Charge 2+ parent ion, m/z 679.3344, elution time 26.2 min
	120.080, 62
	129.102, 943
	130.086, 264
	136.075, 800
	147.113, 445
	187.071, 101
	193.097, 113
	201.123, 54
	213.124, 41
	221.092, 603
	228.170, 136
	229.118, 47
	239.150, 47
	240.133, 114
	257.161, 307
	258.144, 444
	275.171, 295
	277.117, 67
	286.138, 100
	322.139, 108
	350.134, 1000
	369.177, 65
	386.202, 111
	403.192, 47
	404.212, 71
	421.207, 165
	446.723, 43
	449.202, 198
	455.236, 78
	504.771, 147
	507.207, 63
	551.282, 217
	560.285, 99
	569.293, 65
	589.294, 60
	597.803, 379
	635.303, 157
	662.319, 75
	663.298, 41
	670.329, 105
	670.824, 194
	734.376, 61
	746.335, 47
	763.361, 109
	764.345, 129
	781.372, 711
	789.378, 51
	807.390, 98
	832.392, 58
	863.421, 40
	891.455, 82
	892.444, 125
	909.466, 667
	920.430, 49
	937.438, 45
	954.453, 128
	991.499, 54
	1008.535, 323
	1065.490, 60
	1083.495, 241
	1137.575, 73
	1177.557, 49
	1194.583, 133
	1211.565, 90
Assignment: YGEVKTEFEQK
ID confidence: very high
Lower-ranked matches: none found
PTMs: none; Chemical formula: C61H92N14O21; Monoisotopic mass: 1356.6561 Da; Mass error: -1.4 ppm; Matched intensity: 92%; Backbone bonds with an ion: 9 of 10; From protein: B30.2/SPRY domain-containing protein (si:ch211-14a17.10, A0A8P4GA14); Location: 733-743; Protein's organism: Dicentrarchus labrax; Measured neutral mass: 1356.654 Da; Residues whose order the peaks leave open: T6-E7
Fragment annotation:
| m/z | ion |
|---|---|
| 147.113 | y1 +K |
| 275.171 | y2 +Q |
| 404.212 | y3 +E |
| 551.282 | y4 +F |
| 781.372 | y6 +TE |
| 909.466 | y7 +K |
| 455.236 | y7++ |
| 1008.535 | y8 +V |
| 504.771 | y8++ |
| 1137.575 | y9 +E |
| 569.293 | y9++ |
| 597.803 | y10++ +G |
| 221.092 | b2 +YG |
| 350.134 | b3 +E |
| 449.202 | b4 +V |
| 807.390 | b7 +KTE |
| 954.453 | b8 +F |
| 1083.495 | b9 +E |
| 1211.565 | b10 +Q |
| 129.102 | y1-H2O |
| 130.086 | y1-NH3 |
| 257.161 | y2-H2O |
| 258.144 | y2-NH3 |
| 386.202 | y3-H2O |
| 662.319 | y5-H2O |
| 663.298 | y5-NH3 |
| 763.361 | y6-H2O |
| 764.345 | y6-NH3 |
| 891.455 | y7-H2O |
| 892.444 | y7-NH3 |
| 446.723 | y7-NH3++ |
| 560.285 | y9-H2O++ |
| 589.294 | y10-NH3++ |
| 789.378 | b7-H2O |
| 1065.490 | b9-H2O |
| 193.097 | a2 |
| 322.139 | a3 |
| 421.207 | a4 |
| 670.329 | parent-H2O++ |
| 670.824 | parent-NH3++ |
| 187.071 | int(GE) |
| 201.123 | int(EV-CO) |
| 228.170 | int(VK) |
| 229.118 | int(EV) |
| 277.117 | int(EF) |
| 286.138 | int(GEV) |
| 507.207 | int(TEFE) |
| 120.080 | imm. F |
| 136.075 | imm. Y |

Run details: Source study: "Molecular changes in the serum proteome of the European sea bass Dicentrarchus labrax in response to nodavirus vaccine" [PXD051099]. Source species: Dicentrarchus labrax. Experimental condition: material: blood serum. Digest: trypsin. These spectra were measured on Orbitrap Exploris 480.